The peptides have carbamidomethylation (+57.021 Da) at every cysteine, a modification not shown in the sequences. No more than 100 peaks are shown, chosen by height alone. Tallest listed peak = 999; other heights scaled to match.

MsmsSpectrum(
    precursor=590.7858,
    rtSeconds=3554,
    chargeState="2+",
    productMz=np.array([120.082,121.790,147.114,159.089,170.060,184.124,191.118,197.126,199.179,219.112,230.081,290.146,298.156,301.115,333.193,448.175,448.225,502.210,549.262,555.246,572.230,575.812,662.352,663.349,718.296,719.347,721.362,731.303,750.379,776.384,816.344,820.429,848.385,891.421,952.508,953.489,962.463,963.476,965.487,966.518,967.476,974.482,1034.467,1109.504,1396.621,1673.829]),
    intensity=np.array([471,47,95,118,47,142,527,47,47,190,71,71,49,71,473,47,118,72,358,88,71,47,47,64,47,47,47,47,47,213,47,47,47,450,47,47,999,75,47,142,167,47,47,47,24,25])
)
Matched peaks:
147.114,y1 +K
333.193,y2 +W
448.225,y3 +D
549.262,y4 +T
662.352,y5 +I
776.384,y6 +N
891.421,y7 +D
962.463,y8 +A
219.112,b2 +AF
290.146,b3 +A
848.385,b8
1034.467,b9 +W
191.118,a2
301.115,ADN internal
120.082,Imm-F
159.089,Imm-W
Candidate: AFADNITDWK - 99%
Modified residues: none
Molecular formula: C54H77N13O17
Matched intensity: 70%
Backbone bonds with an ion: 8 of 9
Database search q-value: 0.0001
Precursor neutral mass: 1179.557 Da
Stretches of unproven order: A1-F2

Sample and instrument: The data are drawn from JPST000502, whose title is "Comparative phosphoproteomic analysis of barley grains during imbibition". The digesting enzyme was trypsin. Run on TripleTOF 5600.